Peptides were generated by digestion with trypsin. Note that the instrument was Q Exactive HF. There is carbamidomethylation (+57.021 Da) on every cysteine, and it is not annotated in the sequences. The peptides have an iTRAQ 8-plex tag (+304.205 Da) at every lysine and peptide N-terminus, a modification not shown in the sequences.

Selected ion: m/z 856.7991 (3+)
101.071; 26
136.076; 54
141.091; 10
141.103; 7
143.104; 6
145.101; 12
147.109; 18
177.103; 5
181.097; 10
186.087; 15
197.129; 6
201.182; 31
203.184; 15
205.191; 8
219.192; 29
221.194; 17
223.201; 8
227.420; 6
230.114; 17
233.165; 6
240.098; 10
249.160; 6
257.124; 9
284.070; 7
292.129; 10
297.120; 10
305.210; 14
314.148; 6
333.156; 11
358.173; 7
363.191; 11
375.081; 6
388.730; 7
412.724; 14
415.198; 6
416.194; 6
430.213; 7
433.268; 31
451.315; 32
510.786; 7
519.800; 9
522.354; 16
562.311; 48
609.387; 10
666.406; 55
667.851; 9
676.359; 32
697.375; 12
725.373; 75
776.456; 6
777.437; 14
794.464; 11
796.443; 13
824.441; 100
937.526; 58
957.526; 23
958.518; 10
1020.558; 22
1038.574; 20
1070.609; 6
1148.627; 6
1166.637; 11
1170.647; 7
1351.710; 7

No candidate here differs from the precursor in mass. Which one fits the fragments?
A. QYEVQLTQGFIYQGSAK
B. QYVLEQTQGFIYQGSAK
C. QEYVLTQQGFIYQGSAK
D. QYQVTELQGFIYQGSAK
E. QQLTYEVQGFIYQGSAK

C
In terms of matched b and y ions, the counts are 12 for A, 11 for B, 15 for C, 10 for D and 10 for E.

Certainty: 99%
Matched peaks:
m/z 451.315: y1
m/z 522.354: y2
m/z 609.387: y3
m/z 666.406: y4
m/z 794.464: y5
m/z 957.526: y6
m/z 1070.609: y7
m/z 433.268: b1
m/z 562.311: b2
m/z 725.373: b3
m/z 824.441: b4
m/z 937.526: b5
m/z 1038.574: b6
m/z 1166.637: b7
m/z 1351.710: b9
m/z 776.456: y5-H2O
m/z 777.437: y5-NH3
m/z 388.730: y5-H2O++
m/z 1020.558: b6-H2O
m/z 1148.627: b7-H2O
m/z 697.375: a3
m/z 796.443: a4
m/z 186.087: internal-QG
m/z 230.114: internal-TQ
m/z 257.124: internal-QQ
m/z 292.129: internal-YQ
m/z 333.156: internal-QGF
m/z 358.173: internal-TQQ
m/z 101.071: imm(Q)
m/z 136.076: imm(Y)
m/z 305.210: whole tag